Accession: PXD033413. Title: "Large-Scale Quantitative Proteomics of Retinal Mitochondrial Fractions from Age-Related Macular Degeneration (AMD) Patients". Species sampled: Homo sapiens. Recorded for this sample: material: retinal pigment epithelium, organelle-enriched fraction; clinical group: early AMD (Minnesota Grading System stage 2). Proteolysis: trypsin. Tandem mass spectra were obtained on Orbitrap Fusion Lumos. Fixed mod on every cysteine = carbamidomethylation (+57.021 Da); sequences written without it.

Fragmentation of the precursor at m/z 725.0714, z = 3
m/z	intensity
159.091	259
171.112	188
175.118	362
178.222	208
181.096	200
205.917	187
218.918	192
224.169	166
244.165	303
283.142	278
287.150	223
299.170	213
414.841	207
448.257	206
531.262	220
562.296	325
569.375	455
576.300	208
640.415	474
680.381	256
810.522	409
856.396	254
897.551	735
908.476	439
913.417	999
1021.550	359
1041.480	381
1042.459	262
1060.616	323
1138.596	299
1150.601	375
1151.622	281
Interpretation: ICKEEGVLALYSGIAPALLR
Estimated confidence: 90%
Could also be: none in contention
PTMs: only the fixed ones
Chemical formula: C98H165N25O28S
Calculated mass: 2172.1977 Da
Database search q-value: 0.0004
From protein: Brain mitochondrial carrier protein 1 (SLC25A14, O95258)
Location: 94-113
Taxon: Homo sapiens
Order not fixed by the main ion series: I1-E4, E5-L10, G13-I14, P16-L19
Identified fragments: 175.12 = y1, 531.26 = b4, 569.38 = y5, 640.42 = y6, 810.52 = y8, 897.55 = y9, 1021.55 = y19-H2O^2, 1060.62 = y10